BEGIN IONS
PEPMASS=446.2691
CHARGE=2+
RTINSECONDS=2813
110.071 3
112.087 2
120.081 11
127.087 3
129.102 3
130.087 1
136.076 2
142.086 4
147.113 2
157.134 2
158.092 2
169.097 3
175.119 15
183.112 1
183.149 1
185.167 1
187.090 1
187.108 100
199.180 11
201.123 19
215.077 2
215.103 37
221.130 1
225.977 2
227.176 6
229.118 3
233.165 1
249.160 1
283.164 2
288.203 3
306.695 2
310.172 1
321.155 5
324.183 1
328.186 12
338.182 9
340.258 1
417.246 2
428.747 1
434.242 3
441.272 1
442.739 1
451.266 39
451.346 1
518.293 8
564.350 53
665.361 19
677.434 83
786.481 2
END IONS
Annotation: 175.12 y1, 338.18 y2, 451.27 y3, 564.35 y4, 677.43 y5, 215.10 b2, 328.19 b3, 441.27 b4, 158.09 y1-NH3, 321.16 y2-NH3, 434.24 y3-NH3, 310.17 b3-H2O, 187.11 a2, 199.18 internal LL-CO, 227.18 internal LL, 340.26 internal LLL, 112.09 immonium R-NH3, 136.08 immonium Y
Sequence: DVLLLYR
ID confidence: very strong, 99%
Lower-ranked matches: none found
Modifications: none
Molecular formula: C42H70N10O11
Calculated monoisotopic mass: 890.5226 Da
Matched intensity: 78%
Precursor neutral mass: 890.524 Da
Order taken from the database: D1-V2

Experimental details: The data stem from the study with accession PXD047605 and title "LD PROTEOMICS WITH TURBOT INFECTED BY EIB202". The sample under study is from Scophthalmus maximus. Recorded for this sample: material: liver lipid droplets; time: 48 hours post-injection; treatment: PBS injection (control). The sample was digested using trypsin. Instrument: Q Exactive HF; fragmentation: HCD.